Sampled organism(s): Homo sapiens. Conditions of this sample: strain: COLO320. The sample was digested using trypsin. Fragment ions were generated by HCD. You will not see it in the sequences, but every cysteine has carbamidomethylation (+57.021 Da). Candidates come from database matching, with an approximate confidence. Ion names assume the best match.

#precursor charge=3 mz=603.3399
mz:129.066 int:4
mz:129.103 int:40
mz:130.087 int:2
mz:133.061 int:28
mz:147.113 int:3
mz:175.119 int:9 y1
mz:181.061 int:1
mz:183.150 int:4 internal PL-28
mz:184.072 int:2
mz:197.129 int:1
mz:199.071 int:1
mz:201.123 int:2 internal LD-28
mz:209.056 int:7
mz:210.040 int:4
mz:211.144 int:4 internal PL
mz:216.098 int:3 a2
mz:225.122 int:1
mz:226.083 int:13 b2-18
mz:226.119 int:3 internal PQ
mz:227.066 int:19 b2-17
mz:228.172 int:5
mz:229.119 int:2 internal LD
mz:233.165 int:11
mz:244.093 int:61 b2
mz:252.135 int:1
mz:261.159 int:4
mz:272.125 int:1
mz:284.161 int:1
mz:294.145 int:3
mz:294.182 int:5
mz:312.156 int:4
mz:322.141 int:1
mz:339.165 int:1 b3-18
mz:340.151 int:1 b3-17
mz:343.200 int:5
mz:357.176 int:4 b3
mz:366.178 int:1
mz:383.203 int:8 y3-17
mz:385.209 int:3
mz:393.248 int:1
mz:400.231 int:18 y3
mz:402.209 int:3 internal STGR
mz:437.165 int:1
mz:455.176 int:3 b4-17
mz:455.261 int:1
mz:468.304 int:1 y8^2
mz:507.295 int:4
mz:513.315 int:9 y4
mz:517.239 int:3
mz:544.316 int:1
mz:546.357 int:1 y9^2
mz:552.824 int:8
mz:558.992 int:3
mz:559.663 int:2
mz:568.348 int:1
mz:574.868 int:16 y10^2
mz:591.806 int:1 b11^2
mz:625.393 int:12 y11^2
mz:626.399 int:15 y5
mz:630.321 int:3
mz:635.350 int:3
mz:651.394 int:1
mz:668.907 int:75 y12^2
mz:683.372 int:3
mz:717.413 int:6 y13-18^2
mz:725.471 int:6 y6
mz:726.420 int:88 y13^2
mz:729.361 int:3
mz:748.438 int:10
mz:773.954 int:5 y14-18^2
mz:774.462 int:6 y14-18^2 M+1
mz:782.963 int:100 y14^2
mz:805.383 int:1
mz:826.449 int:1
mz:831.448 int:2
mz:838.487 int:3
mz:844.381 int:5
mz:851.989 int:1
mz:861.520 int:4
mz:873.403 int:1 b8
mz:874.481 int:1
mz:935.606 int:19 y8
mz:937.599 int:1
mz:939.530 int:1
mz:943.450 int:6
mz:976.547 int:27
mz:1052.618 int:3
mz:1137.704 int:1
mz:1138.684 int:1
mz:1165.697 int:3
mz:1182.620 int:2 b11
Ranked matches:
* DQLDSTGRPLVILPQR | near certain, 99%
Modifications: none
Chemical formula: C78H134N24O25
Mass error: +1.5 ppm
Bonds covered: 12 of 15
Protein match: Transcription termination factor 2 (TTF2, Q9UNY4)
Residues: 823-838
Organism: Homo sapiens
Precursor neutral mass: 1806.998 Da